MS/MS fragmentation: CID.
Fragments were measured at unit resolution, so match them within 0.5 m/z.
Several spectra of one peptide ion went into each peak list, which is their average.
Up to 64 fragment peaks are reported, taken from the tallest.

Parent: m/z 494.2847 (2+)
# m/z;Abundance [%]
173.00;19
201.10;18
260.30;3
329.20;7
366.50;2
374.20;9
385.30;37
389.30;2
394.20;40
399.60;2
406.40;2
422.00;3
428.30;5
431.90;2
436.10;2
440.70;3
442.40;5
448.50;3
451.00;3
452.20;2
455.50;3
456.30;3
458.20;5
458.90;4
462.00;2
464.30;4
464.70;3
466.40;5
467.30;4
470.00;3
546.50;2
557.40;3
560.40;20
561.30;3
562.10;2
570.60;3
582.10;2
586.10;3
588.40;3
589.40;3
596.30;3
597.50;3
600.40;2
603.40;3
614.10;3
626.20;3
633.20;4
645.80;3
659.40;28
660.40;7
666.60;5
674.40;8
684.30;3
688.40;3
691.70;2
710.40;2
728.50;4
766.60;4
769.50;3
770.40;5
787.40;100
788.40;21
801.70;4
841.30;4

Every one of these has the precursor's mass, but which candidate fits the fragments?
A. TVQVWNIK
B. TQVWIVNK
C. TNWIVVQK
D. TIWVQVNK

TVQVWNIK, listed as A. Series b and y, matched ions: 12 for A, 3 for B, 4 for C and 1 for D.

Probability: 99%
Peak labels: 787.40: y_6 | 394.20: y_6++ | 659.40: y_5 | 788.40: y_6 13C | 560.40: y_4 | 173.00: a_2 | 201.10: b_2 | 374.20: y_3 | 329.20: b_3 | 660.40: y_5 13C | 428.30: b_4 | 770.40: y_6-NH3 | 728.50: b_6 | 260.30: y_2 | 561.30: y_4 13C | 596.30: b_5-H2O | 710.40: b_6-H2O